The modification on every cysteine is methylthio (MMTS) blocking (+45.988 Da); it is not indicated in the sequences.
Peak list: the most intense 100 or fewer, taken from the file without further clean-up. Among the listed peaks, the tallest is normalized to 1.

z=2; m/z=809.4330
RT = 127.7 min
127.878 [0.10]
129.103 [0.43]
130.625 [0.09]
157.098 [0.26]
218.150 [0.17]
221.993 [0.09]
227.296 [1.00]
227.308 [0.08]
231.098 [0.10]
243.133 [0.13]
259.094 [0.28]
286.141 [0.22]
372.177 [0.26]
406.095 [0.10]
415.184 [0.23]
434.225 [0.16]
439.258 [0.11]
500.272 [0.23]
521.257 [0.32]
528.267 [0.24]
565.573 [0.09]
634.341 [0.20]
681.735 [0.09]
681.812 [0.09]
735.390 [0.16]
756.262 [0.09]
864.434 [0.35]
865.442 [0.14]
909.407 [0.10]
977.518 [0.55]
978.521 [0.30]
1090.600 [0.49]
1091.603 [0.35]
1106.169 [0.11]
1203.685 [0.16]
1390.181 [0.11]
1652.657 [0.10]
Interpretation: GVEELILETISTDAK (very strong)
PTMs: none
Monoisotopic mass: 1616.8509 Da
Precursor error: +0.3 ppm
Share of listed intensity explained: 71%
Backbone bonds with an ion: 11 of 14
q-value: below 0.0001
Protein match: Probable disease resistance protein At5g45490 (At5g45490, Q9FHI7)
Position in protein: 146-160
Termini: one end was not made by the enzyme
Peak assignments:
- 218.150: y2
- 434.225: y4
- 521.257: y5
- 634.341: y6
- 735.390: y7
- 864.434: y8
- 977.518: y9
- 1090.600: y10
- 1203.685: y11
- 157.098: b2
- 286.141: b3
- 415.184: b4
- 528.267: b5
- 129.103: a2
- 500.272: a5
- 231.098: int(ET)
- 243.133: int(EL)
- 259.094: int(EE)
- 372.177: int(EEL)
- 865.442: y8 isotope
- 978.521: y9 isotope
- 1091.603: y10 isotope

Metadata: The sample is from Arabidopsis thaliana. Sample conditions: strain: Col-0; material: seedlings, 7-day-old; extract: streptavidin pull-down of biotinylated proteins, on-bead trypsin digest. Protein cleavage by trypsin. Instrument: Orbitrap Exploris 480; fragmentation: HCD.